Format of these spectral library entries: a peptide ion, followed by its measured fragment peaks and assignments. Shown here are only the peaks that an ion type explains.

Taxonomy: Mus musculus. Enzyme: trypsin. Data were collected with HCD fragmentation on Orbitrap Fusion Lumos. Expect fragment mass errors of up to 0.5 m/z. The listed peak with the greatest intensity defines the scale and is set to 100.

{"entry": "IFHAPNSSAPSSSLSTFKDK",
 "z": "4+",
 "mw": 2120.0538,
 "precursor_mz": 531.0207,
 "msms": [[129.07,23.3,"y1-H2O"],[147.10,46.7,"y1"],[398.14,12.8,"b3"],[399.71,72.5,"y11^3+"],[469.13,22.4,"b4"],[503.18,34.9,"b10-H2O^2+ or b10-NH3^2+"],[550.39,19.8,"y10^2+"],[598.78,100.0,"y11^2+ or b12^2+"],[634.26,19.8,"y12^2+"],[677.72,10.4,"y13^2+"],[725.30,20.1,"y6"],[836.33,9.8,"b8-H2O"],[925.46,15.8,"y8 or b9"]]}
Probability correct: 99%